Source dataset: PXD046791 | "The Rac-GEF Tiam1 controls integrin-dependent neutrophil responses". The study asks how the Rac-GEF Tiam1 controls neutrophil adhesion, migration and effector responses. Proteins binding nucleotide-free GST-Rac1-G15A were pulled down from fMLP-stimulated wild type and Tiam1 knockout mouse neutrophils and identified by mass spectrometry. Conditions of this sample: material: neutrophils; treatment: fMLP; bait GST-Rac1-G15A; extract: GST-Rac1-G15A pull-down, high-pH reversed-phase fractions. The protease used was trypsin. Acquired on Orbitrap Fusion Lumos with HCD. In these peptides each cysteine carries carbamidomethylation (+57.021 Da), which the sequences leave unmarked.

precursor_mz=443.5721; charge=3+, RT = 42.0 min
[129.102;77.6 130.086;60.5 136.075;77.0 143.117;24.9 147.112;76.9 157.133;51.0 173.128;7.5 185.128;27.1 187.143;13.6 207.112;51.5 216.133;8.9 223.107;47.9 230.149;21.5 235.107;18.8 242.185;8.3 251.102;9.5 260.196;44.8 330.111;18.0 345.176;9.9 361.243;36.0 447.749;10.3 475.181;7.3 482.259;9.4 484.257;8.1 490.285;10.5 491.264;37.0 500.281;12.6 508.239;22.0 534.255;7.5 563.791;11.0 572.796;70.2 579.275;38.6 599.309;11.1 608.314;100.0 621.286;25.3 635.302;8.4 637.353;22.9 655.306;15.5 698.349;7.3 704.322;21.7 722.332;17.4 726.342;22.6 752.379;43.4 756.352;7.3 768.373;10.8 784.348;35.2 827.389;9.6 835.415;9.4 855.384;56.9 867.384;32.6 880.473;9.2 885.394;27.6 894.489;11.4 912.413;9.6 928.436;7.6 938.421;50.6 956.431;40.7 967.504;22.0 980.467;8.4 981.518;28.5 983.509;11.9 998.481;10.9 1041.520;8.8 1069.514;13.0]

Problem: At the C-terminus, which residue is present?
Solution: Residue: lysine (K).

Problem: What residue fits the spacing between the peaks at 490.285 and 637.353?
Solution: Gap 147.068: phenylalanine (F), residue mass 147.068.

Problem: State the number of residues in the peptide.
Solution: Number of residues: 11.

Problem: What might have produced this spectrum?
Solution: IAYSK(me)DFETLK (high, 90%)

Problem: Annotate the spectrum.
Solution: 129.102 [y1-H2O]; 130.086 [y1-NH3]; 136.075 [imm(Y)]; 147.112 [y1]; 157.133 [a2]; 185.128 [b2]; 207.112 [internal-AY-CO]; 223.107 [internal-YS-CO]; 230.149 [internal-SK(me)]; 235.107 [internal-AY]; 242.185 [y2-H2O]; 251.102 [internal-YS]; 260.196 [y2]; 345.176 [internal-SK(me)D]; 361.243 [y3]; 447.749 [y7^2+]; 482.259 [y8-H2O^2+]; 490.285 [y4]; 491.264 [y8^2+]; 508.239 [internal-YSK(me)D]; 534.255 [internal-K(me)DFE]; 563.791 [y9-H2O^2+]; 572.796 [y9^2+]; 599.309 [y10-H2O^2+]; 608.314 [y10^2+]; 637.353 [y5]; 752.379 [y6]; 894.489 [y7]; 981.518 [y8]; 1041.520 [a9]; 1069.514 [b9]

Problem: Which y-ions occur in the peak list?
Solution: y1, y2, y3, y4, y5, y6, y7, y8, y9 and y10.

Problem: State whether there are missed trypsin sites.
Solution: No, none.